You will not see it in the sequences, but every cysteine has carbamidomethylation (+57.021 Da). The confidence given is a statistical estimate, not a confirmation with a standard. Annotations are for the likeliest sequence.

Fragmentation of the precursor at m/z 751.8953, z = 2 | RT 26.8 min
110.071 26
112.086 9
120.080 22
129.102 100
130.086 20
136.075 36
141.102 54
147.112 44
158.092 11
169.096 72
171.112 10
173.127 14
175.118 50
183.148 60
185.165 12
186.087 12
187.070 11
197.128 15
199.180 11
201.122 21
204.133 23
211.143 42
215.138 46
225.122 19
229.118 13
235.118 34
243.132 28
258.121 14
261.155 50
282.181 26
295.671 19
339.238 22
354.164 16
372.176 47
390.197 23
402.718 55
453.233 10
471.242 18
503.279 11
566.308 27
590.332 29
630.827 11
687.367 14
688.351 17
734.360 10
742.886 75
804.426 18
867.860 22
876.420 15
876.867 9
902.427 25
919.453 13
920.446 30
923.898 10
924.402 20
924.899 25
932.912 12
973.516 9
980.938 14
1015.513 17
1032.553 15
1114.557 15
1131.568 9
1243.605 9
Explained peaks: 175.12 y1; 590.33 y5; 804.43 y7; 402.72 y7(2+); 919.45 y8; 566.31 y10(2+); 630.83 y11(2+); 687.37 y12(2+); 243.13 b2; 372.18 b3; 471.24 b4; 158.09 y1-17; 902.43 y8-17; 1015.51 y9-17; 225.12 b2-18; 354.16 b3-18; 453.23 b4-18; 215.14 a2; 742.89 p-18(2+); 112.09 R-17 immonium
Candidates, best first:
1) EIEVIDVDTTGRR | 0.99
Calculated monoisotopic mass: 1501.7736 Da
Intensity explained: 34%
Bond coverage: 8 of 12
Neutral mass: 1501.776 Da
Residues whose order the peaks leave open: V7-D8, T9-R12

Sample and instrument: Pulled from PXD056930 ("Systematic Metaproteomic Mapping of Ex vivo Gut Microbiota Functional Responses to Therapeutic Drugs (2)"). Conditions of this sample: organism: human gut metagenome; material: feces (ex vivo cultured gut microbiota). Digestion of the proteins employed trypsin. Instrument: Orbitrap Exploris 480, HCD.